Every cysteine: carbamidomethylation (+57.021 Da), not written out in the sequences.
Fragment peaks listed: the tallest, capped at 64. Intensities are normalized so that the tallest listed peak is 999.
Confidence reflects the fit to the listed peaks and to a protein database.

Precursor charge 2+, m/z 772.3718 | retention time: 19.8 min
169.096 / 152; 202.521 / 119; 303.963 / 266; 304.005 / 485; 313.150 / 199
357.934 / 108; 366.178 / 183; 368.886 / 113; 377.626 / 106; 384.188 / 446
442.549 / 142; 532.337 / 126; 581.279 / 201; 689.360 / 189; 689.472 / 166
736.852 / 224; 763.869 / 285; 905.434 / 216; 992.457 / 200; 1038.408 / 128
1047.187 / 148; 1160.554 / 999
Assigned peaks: 1160.554 = y9 | 736.852 = y13++ | 169.096 = b2 +AP | 384.188 = b5 +SAG | 366.178 = b5-H2O | 313.150 = internal PSAG
Best match: APSAGAADTFRWFF
Assignment confidence: very likely, 90%
Mods: none
Elemental formula: C74H98N18O19
Cleavages seen: 3 of 13
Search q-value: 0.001
Source protein: CXXC-type zinc finger protein 4 (LOC100330136, A0A8M1RHY0)
Residues: 334-347

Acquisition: The sample material stems from Danio rerio. Study of the role of Bbs1/BBSome in zebrafish photoreceptor outer segment protein composition. Outer segments were mechanically isolated and sucrose-gradient enriched from adult (5 month) zygotic bbs1 mutants and wild-type sibling controls (4 pooled samples each) and analysed by label-free quantitative proteomics. Sample details: material: photoreceptor outer segments (retina); genotype: bbs1 knockout; time: adult, 5 months; extract: sucrose gradient enriched outer segments. Enzyme used for proteolysis: trypsin. Note that the data were acquired on Q Exactive HF with HCD fragmentation.